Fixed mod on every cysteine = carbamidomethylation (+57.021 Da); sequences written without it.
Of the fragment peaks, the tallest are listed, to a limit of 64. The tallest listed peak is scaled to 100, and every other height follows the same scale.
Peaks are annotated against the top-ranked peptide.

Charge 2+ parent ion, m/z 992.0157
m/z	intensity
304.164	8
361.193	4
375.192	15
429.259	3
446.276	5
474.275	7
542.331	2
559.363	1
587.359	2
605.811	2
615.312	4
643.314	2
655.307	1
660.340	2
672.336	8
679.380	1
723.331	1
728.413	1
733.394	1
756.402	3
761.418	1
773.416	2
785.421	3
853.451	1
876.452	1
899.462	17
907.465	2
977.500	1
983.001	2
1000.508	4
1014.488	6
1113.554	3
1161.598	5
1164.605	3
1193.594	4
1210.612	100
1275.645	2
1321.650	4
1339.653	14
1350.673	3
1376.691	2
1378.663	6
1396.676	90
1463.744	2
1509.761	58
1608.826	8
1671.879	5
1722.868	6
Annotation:
* 304.164 = y2
* 446.276 = a4
* 474.275 = b4
* 559.363 = a5
* 587.359 = b5
* 605.811 = y11^2
* 615.312 = y5
* 655.307 = y6-17
* 672.336 = y6
* 756.402 = b7-17
* 773.416 = b7
* 785.421 = y7
* 853.451 = b8-17
* 899.462 = y8
* 983.001 = parent-18^2
* 1014.488 = y9
* 1113.554 = y10
* 1193.594 = y11-17
* 1210.612 = y11
* 1321.650 = y12-18
* 1339.653 = y12
* 1378.663 = y13-18
* 1396.676 = y13
* 1509.761 = y14
* 1608.826 = y15
* 1722.868 = y16
Candidates, best first:
#1 IFNVLGEPVDNLGPVDT[Formyl]R	good
Formula: C88H139N23O29
Calculated mass: 1982.0109 Da
Explained intensity: 85%
Bond coverage: 13 of 17
Protein match: ATP synthase subunit beta, chloroplastic (atpB, P19366)
Precursor neutral mass: 1982.017 Da
Order not shown by the fragments: I1-F2, P14-D16, T17-R18

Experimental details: The sample was taken from Arabidopsis thaliana. Sample details: strain: Col-0; time: 2.5 weeks growth; medium: soil, 16 hour photoperiod. Proteins were cut into peptides with trypsin. Mass spectrometer: Q Exactive.